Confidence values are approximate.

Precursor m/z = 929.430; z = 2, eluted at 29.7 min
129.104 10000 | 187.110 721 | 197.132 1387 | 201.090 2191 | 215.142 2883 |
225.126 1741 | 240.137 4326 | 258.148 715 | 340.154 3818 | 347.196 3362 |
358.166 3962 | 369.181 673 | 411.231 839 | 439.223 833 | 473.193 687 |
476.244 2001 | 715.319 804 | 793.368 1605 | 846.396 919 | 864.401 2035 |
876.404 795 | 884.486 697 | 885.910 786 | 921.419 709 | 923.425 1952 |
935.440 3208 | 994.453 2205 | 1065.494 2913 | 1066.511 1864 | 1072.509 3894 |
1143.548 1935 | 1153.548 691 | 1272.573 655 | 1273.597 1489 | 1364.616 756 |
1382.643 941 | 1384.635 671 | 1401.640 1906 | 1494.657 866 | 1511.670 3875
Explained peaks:
347.196,y3
476.244,y4
793.368,y7
864.401,y8
935.440,y9
1072.509,y10
1143.548,y11
1272.573,y12
1401.640,y13
358.166,b3
715.319,b6
923.425,b8
994.453,b9
1065.494,b10
1382.643,b13
1511.670,b14
201.090,y2-H2O
846.396,y8-H2O
225.126,b2-H2O
340.154,b3-H2O
439.223,b4-H2O
1364.616,b13-H2O
876.404,b16-NH3 2+
215.142,a2
240.137,internal EK-H2O
258.148,internal EK
473.193,internal DVEE
Possible sequences: {"ELDVEEAHAASTEEKEA": 0.99}
Modified residues: none | Formula: C76H120N20O34 | Monoisotopic mass: 1856.8276 Da | Matched intensity: 73% | Source protein: m7GpppX diphosphatase (DCPS, Q96C86) | Precursor neutral mass: 1856.845 Da

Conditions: The sample was prepared from Homo sapiens. Dissociation method: HCD.